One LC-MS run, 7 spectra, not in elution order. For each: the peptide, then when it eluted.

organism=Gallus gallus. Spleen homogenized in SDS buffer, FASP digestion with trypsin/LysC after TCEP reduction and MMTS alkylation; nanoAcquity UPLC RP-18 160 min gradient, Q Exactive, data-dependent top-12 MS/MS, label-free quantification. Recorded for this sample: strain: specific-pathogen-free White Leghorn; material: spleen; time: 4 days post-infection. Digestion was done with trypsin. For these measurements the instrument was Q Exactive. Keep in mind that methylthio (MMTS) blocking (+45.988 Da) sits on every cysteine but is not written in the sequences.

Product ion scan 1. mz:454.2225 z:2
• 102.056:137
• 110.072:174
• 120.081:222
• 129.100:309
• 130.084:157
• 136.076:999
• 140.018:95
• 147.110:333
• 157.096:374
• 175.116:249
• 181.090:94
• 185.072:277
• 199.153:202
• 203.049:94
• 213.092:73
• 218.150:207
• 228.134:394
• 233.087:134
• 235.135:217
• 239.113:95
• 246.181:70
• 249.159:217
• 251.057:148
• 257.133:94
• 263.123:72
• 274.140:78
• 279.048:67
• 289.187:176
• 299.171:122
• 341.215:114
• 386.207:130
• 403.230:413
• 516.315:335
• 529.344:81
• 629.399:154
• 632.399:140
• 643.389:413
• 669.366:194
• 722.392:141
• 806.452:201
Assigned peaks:
147.110 y1 +K
218.150 y2 +A
289.187 y3 +A
403.230 y4 +N
516.315 y5 +I
629.399 y6 +L
279.048 b2 +EC
130.084 y1-17
386.207 y4-17
102.056 a1
299.171 int. INA
Top hit: ECLINAAK (secure)
Eluted at 60.1 min

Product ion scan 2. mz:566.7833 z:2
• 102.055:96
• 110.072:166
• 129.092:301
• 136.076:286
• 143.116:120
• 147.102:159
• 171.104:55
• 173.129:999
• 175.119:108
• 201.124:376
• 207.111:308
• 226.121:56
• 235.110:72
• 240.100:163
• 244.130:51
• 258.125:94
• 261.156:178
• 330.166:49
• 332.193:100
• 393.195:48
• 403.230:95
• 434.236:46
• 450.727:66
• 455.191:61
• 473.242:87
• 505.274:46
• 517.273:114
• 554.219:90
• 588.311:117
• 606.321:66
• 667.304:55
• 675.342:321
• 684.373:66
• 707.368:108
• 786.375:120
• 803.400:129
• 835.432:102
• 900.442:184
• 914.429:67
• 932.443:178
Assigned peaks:
261.156 y2 +NK
332.193 y3 +A
403.230 y4 +A
517.273 y5 +N
588.311 y6 +A
675.342 y7 +S
803.400 y8 +Q
932.443 y9 +E
201.124 b2 +SL
330.166 b3 +E
244.130 y2-17
786.375 y8-17
393.195 y8-18^2
914.429 y9-18
173.129 a2
102.055 Imm-E
Top hit: SLEQSANAANK (secure)
Eluted at 22.3 min

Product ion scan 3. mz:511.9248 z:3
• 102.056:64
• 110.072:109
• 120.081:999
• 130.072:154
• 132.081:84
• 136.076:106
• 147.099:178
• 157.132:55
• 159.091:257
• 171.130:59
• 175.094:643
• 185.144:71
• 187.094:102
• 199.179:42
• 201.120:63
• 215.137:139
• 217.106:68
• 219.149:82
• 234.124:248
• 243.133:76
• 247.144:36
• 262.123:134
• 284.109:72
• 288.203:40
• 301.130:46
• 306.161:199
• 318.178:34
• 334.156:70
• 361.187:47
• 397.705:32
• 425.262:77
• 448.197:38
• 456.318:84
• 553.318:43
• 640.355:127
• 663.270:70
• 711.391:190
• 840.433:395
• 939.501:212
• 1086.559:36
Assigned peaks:
288.203 y2 +IR
425.262 y3 +H
553.318 y4 +Q
640.355 y5 +S
711.391 y6 +A
840.433 y7 +E
939.501 y8 +V
334.156 b2 +FW
448.197 b3 +N
306.161 a2
219.149 int. FV-28
247.144 int. FV
301.130 int. WN
361.187 int. NFV
102.056 Imm-E
110.072 Imm-H
120.081 Imm-F
159.091 Imm-W
Top hit: FWNFVEASQHIR (secure)
Eluted at 110.2 min

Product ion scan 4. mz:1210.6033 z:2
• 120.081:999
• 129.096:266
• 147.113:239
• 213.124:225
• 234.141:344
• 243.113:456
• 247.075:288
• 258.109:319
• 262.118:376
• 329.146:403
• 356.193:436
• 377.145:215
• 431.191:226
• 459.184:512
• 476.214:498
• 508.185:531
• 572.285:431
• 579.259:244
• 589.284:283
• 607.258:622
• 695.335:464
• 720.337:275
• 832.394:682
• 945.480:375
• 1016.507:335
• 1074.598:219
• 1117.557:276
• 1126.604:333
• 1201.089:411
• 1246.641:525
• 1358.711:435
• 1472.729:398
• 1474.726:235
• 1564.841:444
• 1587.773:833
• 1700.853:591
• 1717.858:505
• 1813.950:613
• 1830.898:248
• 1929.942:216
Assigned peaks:
147.113 y1 +K
234.141 y2 +S
695.335 y6
832.394 y7 +H
945.480 y8 +L
1016.507 y9 +A
1117.557 y10 +T
1358.711 y12 +LQ
1472.729 y13 +N
1587.773 y14 +D
1700.853 y15 +I
1813.950 y16 +L
247.075 b2 +MD
508.185 b4 +FN
607.258 b5 +V
720.337 b6 +L
579.259 a5
262.118 int. FN
356.193 int. NLQ
377.145 int. DFN
476.214 int. DFNV
120.081 Imm-F
Top hit: MDFNVLIDNLQTALHAQFDSK (secure)
Eluted at 172.0 min

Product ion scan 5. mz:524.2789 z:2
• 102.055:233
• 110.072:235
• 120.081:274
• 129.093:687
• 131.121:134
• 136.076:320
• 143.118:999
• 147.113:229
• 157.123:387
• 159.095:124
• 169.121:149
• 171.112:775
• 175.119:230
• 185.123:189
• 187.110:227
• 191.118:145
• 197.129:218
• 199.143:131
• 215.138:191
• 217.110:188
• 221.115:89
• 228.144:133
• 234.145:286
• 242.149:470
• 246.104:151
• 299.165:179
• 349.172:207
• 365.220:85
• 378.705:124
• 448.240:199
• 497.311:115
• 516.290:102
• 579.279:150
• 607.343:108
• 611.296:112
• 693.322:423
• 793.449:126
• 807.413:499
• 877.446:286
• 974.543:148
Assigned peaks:
147.113 y1 +K
234.145 y2 +S
349.172 y3 +D
448.240 y4 +V
579.279 y5 +M
693.322 y6 +N
877.446 y8 +AI
171.112 b2 +GL
242.149 b3 +A
143.118 a2
Top hit: GLAINMVDSK (secure)
Eluted at 71.3 min

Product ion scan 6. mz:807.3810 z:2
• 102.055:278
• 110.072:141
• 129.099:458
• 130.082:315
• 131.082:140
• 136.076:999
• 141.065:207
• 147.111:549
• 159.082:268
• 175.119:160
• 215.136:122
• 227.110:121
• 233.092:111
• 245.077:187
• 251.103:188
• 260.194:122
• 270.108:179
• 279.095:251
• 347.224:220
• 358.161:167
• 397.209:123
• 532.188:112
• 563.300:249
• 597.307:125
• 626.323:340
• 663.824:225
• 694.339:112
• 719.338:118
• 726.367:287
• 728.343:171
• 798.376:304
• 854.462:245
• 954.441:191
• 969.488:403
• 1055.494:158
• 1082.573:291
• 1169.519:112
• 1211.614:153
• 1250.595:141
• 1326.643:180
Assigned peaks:
147.111 y1 +K
260.194 y2 +L
347.224 y3 +S
563.300 y5 +SE
726.367 y6 +Y
854.462 y7 +K
969.488 y8 +D
1082.573 y9 +L
1211.614 y10 +E
1326.643 y11 +D
663.824 y11^2
728.343 y12^2 +E
532.188 b5
597.307 y10-18^2
719.338 y12-18^2
141.065 b2-18
270.108 b3-18
131.082 a2
798.376 precursor-18^2
233.092 int. YS-18
245.077 int. ED
251.103 int. YS
358.161 int. DEL
102.055 Imm-E
136.076 Imm-Y
Top hit: GTEDELDKYSESLK (secure)
Eluted at 71.4 min

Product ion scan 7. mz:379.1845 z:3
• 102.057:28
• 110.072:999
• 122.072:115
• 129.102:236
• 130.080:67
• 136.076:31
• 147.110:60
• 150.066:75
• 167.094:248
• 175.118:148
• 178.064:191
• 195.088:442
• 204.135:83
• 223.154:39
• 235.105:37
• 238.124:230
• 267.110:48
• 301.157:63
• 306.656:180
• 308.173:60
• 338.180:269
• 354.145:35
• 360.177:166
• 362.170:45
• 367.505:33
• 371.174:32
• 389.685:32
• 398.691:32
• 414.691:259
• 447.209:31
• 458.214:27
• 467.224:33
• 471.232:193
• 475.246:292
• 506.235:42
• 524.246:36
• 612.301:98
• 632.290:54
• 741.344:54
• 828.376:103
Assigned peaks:
175.118 y1 +R
338.180 y2 +Y
475.246 y3 +H
238.124 y3^2
612.301 y4 +H
306.656 y4^2
741.344 y5 +E
371.174 y5^2
828.376 y6 +S
414.691 y6^2
471.232 y7^2 +I
360.177 y8^3 +H
195.088 b2 +GH
308.173 b3 +I
524.246 b5 +SE
458.214 y3-17
362.170 y5-18^2
506.235 b5-18
167.094 a2
267.110 int. EH
467.224 int. HISE
110.072 Imm-H
136.076 Imm-Y
Top hit: GHISEHHYR (secure)
Eluted at 15.7 min